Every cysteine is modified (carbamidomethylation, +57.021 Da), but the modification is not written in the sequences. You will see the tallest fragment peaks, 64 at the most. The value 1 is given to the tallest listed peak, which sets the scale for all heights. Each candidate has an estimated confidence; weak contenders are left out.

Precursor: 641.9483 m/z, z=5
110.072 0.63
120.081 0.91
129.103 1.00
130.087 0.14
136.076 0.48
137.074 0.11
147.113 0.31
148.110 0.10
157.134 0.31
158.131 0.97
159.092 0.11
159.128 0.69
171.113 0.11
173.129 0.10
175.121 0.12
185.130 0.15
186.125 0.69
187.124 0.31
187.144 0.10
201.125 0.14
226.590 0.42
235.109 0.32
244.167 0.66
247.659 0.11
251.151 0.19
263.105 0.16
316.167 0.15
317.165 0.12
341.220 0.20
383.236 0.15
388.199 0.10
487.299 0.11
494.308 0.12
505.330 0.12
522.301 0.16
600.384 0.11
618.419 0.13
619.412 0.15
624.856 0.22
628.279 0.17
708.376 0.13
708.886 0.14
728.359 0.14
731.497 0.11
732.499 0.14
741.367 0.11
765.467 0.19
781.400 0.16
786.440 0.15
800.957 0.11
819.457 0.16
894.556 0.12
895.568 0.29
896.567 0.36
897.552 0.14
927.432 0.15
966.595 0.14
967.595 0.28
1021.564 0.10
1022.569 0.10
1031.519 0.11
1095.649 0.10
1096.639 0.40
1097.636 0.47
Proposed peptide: DFIHDIGEKLEGTIGFGKPTADVSAIHIPK (probable)
Formula: C146H229N37O44; Theoretical neutral mass: 3204.6819 Da; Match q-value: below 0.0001; Order not shown by the fragments: D1-F2, I3-D5, G7-E8, K9-T13, G15-K18, P19-D22, S24-I26, H27-I28
Peak identities:
  129.103 y1-H2O
  120.081 Imm-F
  244.167 y2
  110.072 Imm-H
  235.109 a2
  147.113 y1
  624.856 y12²⁺
  765.467 y7
  628.279 b5
  263.105 b2
  819.457 y16²⁺
  781.400 b22³⁺
  927.432 b8
  383.236 y7²⁺
  130.087 y1-NH3
  728.359 b13²⁺
  494.308 y4
  247.659 y4²⁺
  741.367 b6

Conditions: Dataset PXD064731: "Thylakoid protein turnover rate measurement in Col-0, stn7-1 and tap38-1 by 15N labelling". The specimen is from Arabidopsis thaliana. The sample: strain: Col-0; genotype: wild type; treatment: 15N metabolic labelling. Digestion: trypsin. Spectra were acquired by HCD fragmentation; the instrument was Orbitrap Exploris 240.